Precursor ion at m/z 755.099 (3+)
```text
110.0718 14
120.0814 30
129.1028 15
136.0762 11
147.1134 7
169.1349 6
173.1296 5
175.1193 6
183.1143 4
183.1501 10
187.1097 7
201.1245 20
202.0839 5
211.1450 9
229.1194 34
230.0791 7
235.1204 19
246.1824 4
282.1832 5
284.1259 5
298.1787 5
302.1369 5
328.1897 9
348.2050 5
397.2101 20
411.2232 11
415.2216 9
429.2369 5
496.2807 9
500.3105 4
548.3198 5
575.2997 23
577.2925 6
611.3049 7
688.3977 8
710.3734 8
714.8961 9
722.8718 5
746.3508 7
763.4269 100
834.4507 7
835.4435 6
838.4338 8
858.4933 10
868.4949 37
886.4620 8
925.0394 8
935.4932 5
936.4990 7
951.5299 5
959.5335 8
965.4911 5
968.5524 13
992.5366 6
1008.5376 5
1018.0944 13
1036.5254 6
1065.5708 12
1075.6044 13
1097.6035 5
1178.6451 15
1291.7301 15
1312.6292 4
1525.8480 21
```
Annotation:
ion	m/z
y1 +K	147.1134
y2 +V	246.1824
y4 +SY	496.2807
y5 +D	611.3049
y6 +V	710.3734
y7 +Q	838.4338
y8 +L	951.5299
y9 +N	1065.5708
y10 +L	1178.6451
y11 +L	1291.7301
y12(2+) +H	714.8961
y13 +P	1525.8480
y13(2+)	763.4269
y15(2+) +PI	868.4949
y16(2+) +L	925.0394
y17(2+) +S	968.5524
y18(2+) +V	1018.0944
y19(2+) +D	1075.6044
b2 +ID	229.1194
b3 +V	328.1897
b4 +S	415.2216
y1-H2O	129.1028
b4-H2O	397.2101
a2	201.1245
int(LP-CO)	183.1501
int(VS)	187.1097
int(LP)	211.1450
int(PH)	235.1204
int(DVS-H2O)	284.1259
int(SLP)	298.1787
int(DVS)	302.1369
int(IPH)	348.2050
immonium H	110.0718
immonium Y	136.0762
Top candidate: IDVSLPIPHLLNLQVDSYVK 99%
Elemental formula: C105H171N25O30
Calculated monoisotopic mass: 2262.2624 Da
Intensity explained: 69%
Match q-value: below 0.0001
Protein: DNA-directed RNA polymerase subunit beta (rpoB, Q727C7)
Taxon: Nitratidesulfovibrio vulgaris
Observed mass: 2262.275 Da

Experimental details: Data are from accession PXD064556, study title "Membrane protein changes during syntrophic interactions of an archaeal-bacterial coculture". Species listed for the study: Nitratidesulfovibrio vulgaris str. Hildenborough and Methanococcus maripaludis S2. Recorded for this sample: material: whole cells; medium: CCMA medium, anaerobic, 37 °C; time: stationary phase. The proteins were cleaved with trypsin. MS2 spectra: HCD, acquired on Orbitrap Exploris 480.